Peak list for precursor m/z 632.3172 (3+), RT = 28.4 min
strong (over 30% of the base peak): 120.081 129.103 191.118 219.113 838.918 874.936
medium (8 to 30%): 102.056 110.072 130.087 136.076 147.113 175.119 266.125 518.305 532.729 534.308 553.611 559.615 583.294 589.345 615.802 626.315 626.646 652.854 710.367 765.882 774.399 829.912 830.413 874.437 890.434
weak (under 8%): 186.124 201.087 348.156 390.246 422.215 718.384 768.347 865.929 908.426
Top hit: FAEQDAKEEANKAMGKK [90%]
Mods: none
Monoisotopic mass: 1893.9255 Da
Error: +2.3 ppm
Share of listed intensity explained: 78%
Cleavages seen: 7 of 16
From protein: Peptidyl-prolyl cis-trans isomerase FKBP5 (FKBP5, Q13451)
Species: Homo sapiens
Precursor neutral mass: 1893.930 Da
Order not shown by the fragments: A6-K12, A13-K16
Ion assignments:
* 102.056 = E immonium
* 120.081 = F immonium
* 129.103 = y1-H2O
* 130.087 = y1-NH3
* 147.113 = y1
* 186.124 = int. GK
* 191.118 = a2
* 201.087 = int. AE
* 219.113 = b2
* 348.156 = b3
* 534.308 = y5
* 559.615 = y15(3+)
* 583.294 = y16(3+)
* 626.315 = precursor-H2O(3+)
* 626.646 = precursor-NH3(3+)
* 652.854 = y12(2+)
* 710.367 = y13(2+)
* 765.882 = y14-NH3(2+)
* 774.399 = y14(2+)
* 829.912 = y15-H2O(2+)
* 830.413 = y15-NH3(2+)
* 838.918 = y15(2+)
* 874.437 = y16(2+)
* 874.936 = y16(2+)+i

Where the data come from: Species: Homo sapiens. Experimental condition: strain: K562; material: cytoplasmic fraction; extract: total protein; method: nanoLC-MS/MS Q Exactive Plus, data-dependent; fraction: unfractionated. Digestion: trypsin. Precursors were fragmented using HCD.